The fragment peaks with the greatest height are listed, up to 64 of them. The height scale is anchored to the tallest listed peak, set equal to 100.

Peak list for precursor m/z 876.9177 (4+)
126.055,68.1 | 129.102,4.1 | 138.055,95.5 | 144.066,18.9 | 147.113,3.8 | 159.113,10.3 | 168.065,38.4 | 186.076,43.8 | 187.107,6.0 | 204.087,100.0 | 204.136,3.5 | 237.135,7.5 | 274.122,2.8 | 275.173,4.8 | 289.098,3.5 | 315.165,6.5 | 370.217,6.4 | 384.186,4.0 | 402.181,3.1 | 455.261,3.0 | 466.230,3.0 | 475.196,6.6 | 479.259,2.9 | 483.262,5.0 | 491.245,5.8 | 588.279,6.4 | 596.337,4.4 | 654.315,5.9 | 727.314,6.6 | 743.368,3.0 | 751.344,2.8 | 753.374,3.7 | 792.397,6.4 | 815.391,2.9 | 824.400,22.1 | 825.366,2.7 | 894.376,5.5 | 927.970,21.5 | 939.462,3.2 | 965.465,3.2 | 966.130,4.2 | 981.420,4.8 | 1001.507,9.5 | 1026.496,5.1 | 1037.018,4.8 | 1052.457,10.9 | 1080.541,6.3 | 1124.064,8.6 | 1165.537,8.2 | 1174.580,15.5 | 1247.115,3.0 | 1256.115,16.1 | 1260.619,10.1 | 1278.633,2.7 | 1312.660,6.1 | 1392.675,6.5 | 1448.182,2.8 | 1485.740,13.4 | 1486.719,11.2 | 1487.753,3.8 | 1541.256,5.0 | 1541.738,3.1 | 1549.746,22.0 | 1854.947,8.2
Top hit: SVQC[+57.0215]LYTSSAFPSGKPQPHSSVVYSEAGK with O-linked sugar of composition HexNAc2 (+406.159 Da) (unlocalised)
Confidence: 0.90
Other candidates: none
Peak identities:
- y1-H2O, 129.102
- HexNAc fragment, 138.055
- HexNAc fragment, 144.066
- y1, 147.113
- a2, 159.113
- HexNAc-2H2O, 168.065
- HexNAc-H2O, 186.076
- b2, 187.107
- HexNAc, 204.087
- y2, 204.136
- C[+57.0215]L internal, 274.122
- y3, 275.173
- QC[+57.0215] internal, 289.098
- b3, 315.165
- QC[+57.0215]L internal, 402.181
- b4, 475.196
- y5, 491.245
- b5, 588.279
- y6, 654.315
- y14²⁺, 743.368
- b6, 751.344
- y7, 753.374
- y18²⁺, 927.970
- y9, 939.462
- y19²⁺, 1001.507
- y10, 1026.496
- y20²⁺, 1037.018
- y21²⁺, 1080.541
- y22²⁺, 1124.064
- y23²⁺, 1174.580
- y24-H2O²⁺, 1247.115
- y24²⁺, 1256.115
- y12, 1260.619
- y25²⁺, 1312.660
- y26²⁺, 1392.675
- b27²⁺, 1448.182
- y14, 1485.740
- Y0²⁺, 1549.746
- y18, 1854.947

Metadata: Enzymatic digestion was performed using trypsin. Frag. method: HCD.